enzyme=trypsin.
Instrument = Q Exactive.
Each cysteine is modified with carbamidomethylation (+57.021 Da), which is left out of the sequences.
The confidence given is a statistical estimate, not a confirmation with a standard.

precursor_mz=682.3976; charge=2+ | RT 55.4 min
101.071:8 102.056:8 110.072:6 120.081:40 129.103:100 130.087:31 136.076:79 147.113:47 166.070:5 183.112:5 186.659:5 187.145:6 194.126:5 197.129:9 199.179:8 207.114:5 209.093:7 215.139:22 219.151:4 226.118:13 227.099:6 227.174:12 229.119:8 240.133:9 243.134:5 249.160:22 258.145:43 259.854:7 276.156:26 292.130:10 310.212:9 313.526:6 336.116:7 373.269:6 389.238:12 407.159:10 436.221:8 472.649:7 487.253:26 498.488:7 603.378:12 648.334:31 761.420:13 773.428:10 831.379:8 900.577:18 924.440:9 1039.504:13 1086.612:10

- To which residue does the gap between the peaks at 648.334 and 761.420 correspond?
  With a residue mass of 113.084, leucine or isoleucine (L/I) matches the gap of 113.086.

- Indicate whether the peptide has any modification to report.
  No modifications to list.

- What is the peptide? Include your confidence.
  KDGYALITLLEK - confident, 99%

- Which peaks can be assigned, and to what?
  147.11 is y1; 276.16 is y2; 389.24 is y3; 603.38 is y5; 900.58 is y8; 648.33 is b6; 761.42 is b7; 129.10 is y1-H2O; 130.09 is y1-NH3; 258.15 is y2-H2O; 226.12 is b2-H2O; 187.15 is internal IT-CO; 197.13 is internal IT-H2O; 199.18 is internal LI-CO; 215.14 is internal IT; 227.17 is internal LI; 243.13 is internal LE; 292.13 is internal GYA; 407.16 is internal DGYA; 102.06 is imm(E); 136.08 is imm(Y)

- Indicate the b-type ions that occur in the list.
  b6 and b7.

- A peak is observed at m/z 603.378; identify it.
  The peak at m/z 603.378 comes from y5, that is, the last 5 residues (TLLEK), charge 1+.